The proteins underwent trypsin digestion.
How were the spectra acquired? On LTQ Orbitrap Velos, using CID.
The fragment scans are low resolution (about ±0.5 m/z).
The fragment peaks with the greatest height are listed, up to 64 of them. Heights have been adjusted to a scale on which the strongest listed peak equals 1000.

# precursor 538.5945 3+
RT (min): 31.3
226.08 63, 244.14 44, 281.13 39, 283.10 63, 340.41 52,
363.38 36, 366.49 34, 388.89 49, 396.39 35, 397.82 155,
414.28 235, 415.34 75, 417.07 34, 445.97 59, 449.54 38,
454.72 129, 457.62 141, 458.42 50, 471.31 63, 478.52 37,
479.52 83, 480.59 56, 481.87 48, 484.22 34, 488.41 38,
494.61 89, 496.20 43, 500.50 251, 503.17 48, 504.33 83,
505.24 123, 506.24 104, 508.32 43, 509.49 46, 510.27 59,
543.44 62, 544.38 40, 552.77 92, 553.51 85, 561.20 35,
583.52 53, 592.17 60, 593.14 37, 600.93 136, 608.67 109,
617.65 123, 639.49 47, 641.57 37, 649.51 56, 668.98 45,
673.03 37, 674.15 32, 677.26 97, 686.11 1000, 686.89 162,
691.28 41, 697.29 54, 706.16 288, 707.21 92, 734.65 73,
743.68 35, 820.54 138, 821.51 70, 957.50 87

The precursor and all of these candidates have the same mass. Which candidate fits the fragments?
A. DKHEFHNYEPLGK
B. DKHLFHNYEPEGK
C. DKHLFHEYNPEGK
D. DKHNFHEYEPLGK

A, peptide DKHEFHNYEPLGK.

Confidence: 0.99
Explained peaks: 244.14 = b2; 397.82 = b6 2+; 414.28 = y4; 415.34 = y4 isotope; 454.72 = b7 2+; 457.62 = y11 3+; 479.52 = y8 2+; 500.50 = y12 3+; 510.27 = b4; 543.44 = y5; 552.77 = y9 2+; 600.93 = b9 2+; 617.65 = y10 2+; 649.51 = b10 2+; 686.11 = y11 2+; 706.16 = b11 2+ or y6; 820.54 = y7; 821.51 = y7 isotope; 957.50 = y8